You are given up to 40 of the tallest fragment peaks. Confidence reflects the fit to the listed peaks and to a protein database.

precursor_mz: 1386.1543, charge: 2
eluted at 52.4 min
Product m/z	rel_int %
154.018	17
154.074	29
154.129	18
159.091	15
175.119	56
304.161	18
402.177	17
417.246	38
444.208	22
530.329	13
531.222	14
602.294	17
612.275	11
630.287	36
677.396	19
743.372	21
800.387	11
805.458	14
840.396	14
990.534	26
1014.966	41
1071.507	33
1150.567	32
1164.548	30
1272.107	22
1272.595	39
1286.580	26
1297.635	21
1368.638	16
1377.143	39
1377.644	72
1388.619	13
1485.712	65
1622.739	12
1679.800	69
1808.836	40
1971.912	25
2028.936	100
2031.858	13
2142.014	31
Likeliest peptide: VESGAWIGYEH[+57.0215]TSFC[+57.0215]GQQFILER
How sure: 90%
Precursor mass error: +4.7 ppm
Explained intensity: 83%
Bonds covered: 16 of 22
Protein: Beta-crystallin A3 (CRYBA1, P05813)
Position in protein: 68-90
Protein's organism: Homo sapiens
Residues the ladder does not order: V1-A5, T12-S13, G16-Q17
Annotated peaks:
immonium W: 159.091
y1: 175.119
y2: 304.161
internal-SGAW: 402.177
y3: 417.246
b5: 444.208
y4: 530.329
a6: 602.294
b6-18: 612.275
b6: 630.287
y5: 677.396
b7: 743.372
b8: 800.387
y6: 805.458
y13^2: 840.396
y8: 990.534
y16^2: 1014.966
y17^2: 1071.507
y9: 1150.567
y18^2: 1164.548
b11: 1286.580
y10: 1297.635
prec-18^2: 1377.143
prec-17^2: 1377.644
y12: 1485.712
y13: 1679.800
y14: 1808.836
y15: 1971.912
y16: 2028.936
y17: 2142.014

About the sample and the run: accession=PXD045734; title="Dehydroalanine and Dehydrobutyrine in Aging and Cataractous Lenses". The sample was taken from Homo sapiens. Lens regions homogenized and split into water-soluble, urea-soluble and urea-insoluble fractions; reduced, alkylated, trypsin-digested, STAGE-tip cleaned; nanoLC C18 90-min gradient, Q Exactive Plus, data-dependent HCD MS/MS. Sample details: material: lens fiber cells; extract: urea-insoluble fraction; lens region: inner nucleus. Digestion enzyme: trypsin. The fragments were produced by HCD.